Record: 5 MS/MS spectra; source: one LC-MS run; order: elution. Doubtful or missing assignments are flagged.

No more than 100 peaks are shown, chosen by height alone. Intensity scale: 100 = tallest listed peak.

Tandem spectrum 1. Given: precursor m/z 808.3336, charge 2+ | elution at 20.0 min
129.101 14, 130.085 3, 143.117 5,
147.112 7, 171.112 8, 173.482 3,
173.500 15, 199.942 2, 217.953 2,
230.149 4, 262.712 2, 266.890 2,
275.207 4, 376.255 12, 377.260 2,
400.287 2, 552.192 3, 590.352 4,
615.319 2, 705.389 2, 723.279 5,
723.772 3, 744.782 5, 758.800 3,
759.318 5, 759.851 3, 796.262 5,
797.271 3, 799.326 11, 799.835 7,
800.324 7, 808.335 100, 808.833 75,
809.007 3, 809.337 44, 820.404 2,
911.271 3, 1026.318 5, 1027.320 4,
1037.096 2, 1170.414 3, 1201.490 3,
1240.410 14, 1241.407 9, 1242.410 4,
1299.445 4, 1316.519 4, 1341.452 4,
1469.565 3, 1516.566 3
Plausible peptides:
1. VAEDDEDDDVDTKK and a sodium ion in place of a proton (+21.982 Da), position not fixed by the fragments (good, 90%)
Neutral mass: 1614.653 Da
Peak assignments: y1 147.11, y2 275.21, y3 376.26, y5 590.35, y6 705.39, y7 820.40, y10 1201.49, y11 1316.52, y12^2 723.28, y13 1516.57, y13^2 758.80, b2 171.11, b5 552.19, b7 796.26, b8 911.27, b9 1026.32, b11 1240.41, b12 1341.45, b13 1469.57, y1-H2O 129.10, y1-NH3 130.09, a2 143.12, p-H2O^2 799.33, p^2 808.34, internal-TK 230.15, y3 iso1 377.26, b7 iso1 797.27, p-H2O^2 iso1 799.84, p^2 iso1 808.83, p^2 iso2 809.34, b9 iso1 1027.32, b11 iso1 1241.41, b11 iso2 1242.41

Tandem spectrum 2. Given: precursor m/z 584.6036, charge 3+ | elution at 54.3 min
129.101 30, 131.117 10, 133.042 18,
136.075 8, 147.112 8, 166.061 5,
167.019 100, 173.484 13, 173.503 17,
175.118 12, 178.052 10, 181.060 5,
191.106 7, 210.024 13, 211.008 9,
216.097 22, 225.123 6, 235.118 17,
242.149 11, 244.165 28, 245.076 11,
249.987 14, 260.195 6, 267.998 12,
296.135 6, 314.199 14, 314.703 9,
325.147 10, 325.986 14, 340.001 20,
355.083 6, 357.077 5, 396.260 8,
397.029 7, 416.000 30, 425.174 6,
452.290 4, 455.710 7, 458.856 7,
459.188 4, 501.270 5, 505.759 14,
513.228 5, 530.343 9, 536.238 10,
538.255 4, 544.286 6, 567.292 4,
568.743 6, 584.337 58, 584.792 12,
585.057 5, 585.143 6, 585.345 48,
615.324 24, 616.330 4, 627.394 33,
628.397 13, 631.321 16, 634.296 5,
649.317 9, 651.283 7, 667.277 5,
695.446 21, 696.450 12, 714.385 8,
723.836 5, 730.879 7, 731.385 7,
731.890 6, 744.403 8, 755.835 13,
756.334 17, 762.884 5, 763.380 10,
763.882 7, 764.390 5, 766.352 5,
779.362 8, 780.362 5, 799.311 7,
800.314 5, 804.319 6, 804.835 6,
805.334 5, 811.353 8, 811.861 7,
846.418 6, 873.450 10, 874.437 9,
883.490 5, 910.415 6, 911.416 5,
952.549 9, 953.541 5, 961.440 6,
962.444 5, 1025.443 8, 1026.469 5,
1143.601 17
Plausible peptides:
1. LQDEIQN(deam)MKEEM(ox)AR (fair, 75%)
2. LQDEIQN(deam)M(ox)KEEMAR (speculative, 15%)
Species: Mus musculus; Neutral mass: 1750.789 Da
Peak assignments for the first candidate: y1 175.12, y5 651.28, y6 779.36, y7 910.42, y7^2 455.71, y8 1025.44, y8^2 513.23, y12^2 755.84, b2 242.15, y7-CH4SO 846.42, y8-CH4SO 961.44, y9-NH3^2 568.74, y12-CH4SO^2 723.84, y13-NH3^2 811.35, b2-NH3 225.12, y12^2 iso1 756.33, y6 iso1 780.36, y13-NH3^2 iso1 811.86, y7 iso1 911.42, y8-CH4SO iso1 962.44

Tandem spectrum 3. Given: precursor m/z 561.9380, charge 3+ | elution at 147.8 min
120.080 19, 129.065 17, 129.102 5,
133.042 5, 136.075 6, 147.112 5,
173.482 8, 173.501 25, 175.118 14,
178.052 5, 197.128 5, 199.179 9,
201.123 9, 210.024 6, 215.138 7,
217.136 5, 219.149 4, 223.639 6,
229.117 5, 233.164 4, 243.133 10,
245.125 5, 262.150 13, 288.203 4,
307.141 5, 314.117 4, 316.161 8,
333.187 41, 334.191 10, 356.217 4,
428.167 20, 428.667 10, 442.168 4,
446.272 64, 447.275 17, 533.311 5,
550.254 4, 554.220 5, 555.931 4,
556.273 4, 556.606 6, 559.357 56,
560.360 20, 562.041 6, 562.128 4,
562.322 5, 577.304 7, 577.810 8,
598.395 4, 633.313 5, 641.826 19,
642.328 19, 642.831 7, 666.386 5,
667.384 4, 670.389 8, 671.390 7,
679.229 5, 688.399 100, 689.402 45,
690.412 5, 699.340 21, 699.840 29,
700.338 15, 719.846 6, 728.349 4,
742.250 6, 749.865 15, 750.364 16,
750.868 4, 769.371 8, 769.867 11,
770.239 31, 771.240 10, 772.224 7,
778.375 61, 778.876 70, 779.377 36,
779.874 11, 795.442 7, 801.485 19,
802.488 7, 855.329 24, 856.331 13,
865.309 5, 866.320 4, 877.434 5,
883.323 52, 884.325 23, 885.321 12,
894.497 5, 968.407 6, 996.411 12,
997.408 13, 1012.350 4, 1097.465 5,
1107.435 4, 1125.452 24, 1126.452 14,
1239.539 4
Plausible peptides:
1. GAGTDEGC(cam)LIEILASR + a sodium ion in place of a proton (+21.982 Da) (site open) (good, 90%)
Species: Mus musculus; Neutral mass: 1682.792 Da
Peak assignments: y1 175.12, y2 262.15, y3 333.19, y4 446.27, y4^2 223.64, y5 559.36, y6 688.40, y7 801.49, y11^2 641.83, y12^2 699.34, y13^2 749.87, y14^2 778.38, b2 129.07, b8 770.24, b9 883.32, b10 996.41, b11 1125.45, y2-NH3 245.13, y3-NH3 316.16, y6-H2O 670.39, y11-NH3^2 633.31, y14-H2O^2 769.37, y14-NH3^2 769.87, b9-H2O 865.31, b11-H2O 1107.44, a9 855.33, a10 968.41, p-H2O^3 555.93, internal-IE-CO 215.14, internal-IE 243.13, internal-LIE 356.22, imm(C(cam)) 133.04, y3 iso1 334.19, y4 iso1 447.28, y5 iso1 560.36, y11^2 iso1 642.33, y11^2 iso2 642.83, y6-H2O iso1 671.39, y6 iso1 689.40, y6 iso2 690.41, y12^2 iso1 699.84, y12^2 iso2 700.34, y13^2 iso1 750.36, y13^2 iso2 750.87, b8 iso1 771.24, y14^2 iso1 778.88, y14^2 iso2 779.38, y14^2 iso3 779.87, y7 iso1 802.49, a9 iso1 856.33, b9-H2O iso1 866.32, b9 iso1 884.33, b9 iso2 885.32, b10 iso1 997.41, b11 iso1 1126.45

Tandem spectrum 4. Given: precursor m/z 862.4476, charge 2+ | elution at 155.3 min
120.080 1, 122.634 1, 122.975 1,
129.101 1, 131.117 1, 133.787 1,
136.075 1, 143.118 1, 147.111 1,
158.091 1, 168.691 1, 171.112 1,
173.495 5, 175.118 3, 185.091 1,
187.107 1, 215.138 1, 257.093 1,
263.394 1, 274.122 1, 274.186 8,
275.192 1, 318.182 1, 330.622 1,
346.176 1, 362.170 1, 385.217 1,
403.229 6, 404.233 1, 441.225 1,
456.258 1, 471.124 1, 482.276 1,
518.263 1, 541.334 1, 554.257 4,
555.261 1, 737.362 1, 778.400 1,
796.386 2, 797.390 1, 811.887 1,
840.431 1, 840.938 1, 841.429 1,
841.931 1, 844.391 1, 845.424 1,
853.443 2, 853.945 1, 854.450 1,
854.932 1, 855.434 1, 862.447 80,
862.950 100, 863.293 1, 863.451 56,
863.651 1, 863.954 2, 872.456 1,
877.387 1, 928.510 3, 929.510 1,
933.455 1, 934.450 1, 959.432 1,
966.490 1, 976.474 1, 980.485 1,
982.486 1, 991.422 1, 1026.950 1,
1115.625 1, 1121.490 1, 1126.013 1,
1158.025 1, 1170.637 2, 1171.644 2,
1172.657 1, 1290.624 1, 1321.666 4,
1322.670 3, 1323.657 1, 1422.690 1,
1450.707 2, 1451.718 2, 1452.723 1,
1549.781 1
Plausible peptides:
1. AVFVDLEPTVIDEVR plus a sodium ion in place of a proton (+21.982 Da), site not determined (good, 90%)
Neutral mass: 1722.881 Da
Peak assignments: y1 175.12, y2 274.19, y3 403.23, y4 518.26, y8 928.51, y10 1170.64, b2 171.11, b3 318.18, b5 554.26, b7 796.39, b12 1321.67, b13 1450.71, b14 1549.78, y1-NH3 158.09, y3-H2O 385.22, y11-NH3 1290.62, b9-H2O 976.47, a2 143.12, p-H2O^2 853.44, p^2 862.45, imm(F) 120.08, y2 iso1 275.19, y3 iso1 404.23, b5 iso1 555.26, b7 iso1 797.39, p-H2O^2 iso1 853.95, p-H2O^2 iso2 854.45, p^2 iso1 862.95, p^2 iso2 863.45, p^2 iso3 863.95, y8 iso1 929.51, y10 iso1 1171.64, y10 iso2 1172.66, b12 iso1 1322.67, b13 iso1 1451.72, b13 iso2 1452.72

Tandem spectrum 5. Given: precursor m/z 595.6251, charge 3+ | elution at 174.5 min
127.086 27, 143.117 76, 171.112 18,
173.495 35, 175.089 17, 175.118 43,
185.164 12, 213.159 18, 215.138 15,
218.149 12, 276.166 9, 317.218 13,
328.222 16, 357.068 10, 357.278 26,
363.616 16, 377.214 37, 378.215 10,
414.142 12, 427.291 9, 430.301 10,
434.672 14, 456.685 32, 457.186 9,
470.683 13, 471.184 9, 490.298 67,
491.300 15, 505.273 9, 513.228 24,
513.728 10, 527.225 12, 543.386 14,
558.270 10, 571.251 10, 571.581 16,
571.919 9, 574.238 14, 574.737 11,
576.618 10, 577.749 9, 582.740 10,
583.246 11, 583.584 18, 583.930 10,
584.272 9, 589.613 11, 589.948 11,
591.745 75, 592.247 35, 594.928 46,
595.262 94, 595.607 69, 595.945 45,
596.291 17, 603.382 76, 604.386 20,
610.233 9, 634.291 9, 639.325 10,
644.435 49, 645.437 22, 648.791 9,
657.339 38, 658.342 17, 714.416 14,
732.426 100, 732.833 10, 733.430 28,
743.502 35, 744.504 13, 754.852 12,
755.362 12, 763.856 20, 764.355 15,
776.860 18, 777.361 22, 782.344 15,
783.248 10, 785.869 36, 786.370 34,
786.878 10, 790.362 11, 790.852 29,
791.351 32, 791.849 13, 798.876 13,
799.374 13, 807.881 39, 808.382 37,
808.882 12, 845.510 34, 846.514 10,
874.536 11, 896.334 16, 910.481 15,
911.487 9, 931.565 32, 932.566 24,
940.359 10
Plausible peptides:
1. GLGTDEDTLIEILTTR and a calcium ion in place of two protons (+37.947 Da), position not fixed by the fragments (good, 90%)
Species: Mus musculus; Neutral mass: 1783.853 Da
Peak assignments: y1 175.12, y2 276.17, y3 377.21, y4 490.30, y5 603.38, y6 732.43, y7 845.51, y14^2 807.88, y15^3 576.62, b2 171.11, b9 940.36, y6-H2O 714.42, y14-H2O^2 798.88, a2 143.12, internal-TLI 328.22, y3 iso1 378.22, y4 iso1 491.30, y5 iso1 604.39, y6 iso1 733.43, y14-H2O^2 iso1 799.37, y14^2 iso1 808.38, y14^2 iso2 808.88, y7 iso1 846.51

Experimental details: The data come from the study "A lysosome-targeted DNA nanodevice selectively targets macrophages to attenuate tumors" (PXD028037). The sample was sourced from Mus musculus. The study asks why tumor-associated macrophages cross-present antigens poorly, linking this to hyperactive lysosomal cysteine protease activity, and tests a lysosome-targeted DNA nanodevice (E64-DNA) that inhibits these proteases in mouse tumor models. Proteomics compared whole-cell lysates of M1 and M2 bone marrow-derived macrophages and sorted M1-like and M2-like tumor-associated macrophages. Cleaved with trypsin. Acquisition details: instrument Orbitrap Fusion Lumos, fragmentation HCD.